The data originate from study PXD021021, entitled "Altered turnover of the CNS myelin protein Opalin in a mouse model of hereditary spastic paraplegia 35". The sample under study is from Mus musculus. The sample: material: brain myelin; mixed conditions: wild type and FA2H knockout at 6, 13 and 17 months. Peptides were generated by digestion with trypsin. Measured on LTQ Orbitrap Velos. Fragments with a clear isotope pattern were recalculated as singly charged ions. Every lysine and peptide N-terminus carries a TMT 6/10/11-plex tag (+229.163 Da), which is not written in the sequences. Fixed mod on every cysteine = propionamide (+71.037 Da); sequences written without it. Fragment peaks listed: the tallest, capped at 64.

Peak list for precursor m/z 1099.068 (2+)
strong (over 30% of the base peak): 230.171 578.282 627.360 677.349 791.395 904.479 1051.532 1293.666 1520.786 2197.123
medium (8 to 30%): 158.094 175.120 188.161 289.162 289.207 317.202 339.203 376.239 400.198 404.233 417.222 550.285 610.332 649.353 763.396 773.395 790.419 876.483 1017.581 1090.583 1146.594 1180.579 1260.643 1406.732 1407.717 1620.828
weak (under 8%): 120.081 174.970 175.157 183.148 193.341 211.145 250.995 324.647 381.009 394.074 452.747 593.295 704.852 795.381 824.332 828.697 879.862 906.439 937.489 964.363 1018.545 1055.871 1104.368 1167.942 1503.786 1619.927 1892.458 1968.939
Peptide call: SSCVNILENFYPLQGGR, probability 99%
Chemical formula: C94[13C]4H154N25[15N]O29S
Calculated monoisotopic mass: 2196.1200 Da
Intensity explained: 85%
Backbone bonds with an ion: 14 of 16
Protein match: ABC-type oligopeptide transporter ABCB9 (Abcb9, Q9JJ59)
Position in protein: 542-558
Neutral mass: 2196.121 Da
Order not shown by the fragments: P12-L13
Fragment annotation:
791.395: b_5
230.171: cleaved tag
627.360: y_6
578.282: b_3
904.479: b_6
2197.123: prec
1293.666: y_11
1051.532: y_9
1520.786: y_13
677.349: b_4
610.332: y_6-NH3
317.202: b_1
1407.717: b_10
404.233: b_2
1180.579: y_10
550.285: a_3
649.353: a_4
339.203: internal PLQ
1260.643: b_9
289.207: a_1
289.162: y_3
175.120: y_1
1146.594: b_8
1406.732: y_12
790.419: y_7
376.239: a_2
876.483: a_6
763.396: a_5
158.094: y_1-NH3
400.198: y_4-NH3
417.222: y_4
773.395: b_5-H2O
183.148: internal PL-CO
937.489: y_8
211.145: internal PL
120.081: Imm-F
1503.786: y_13-NH3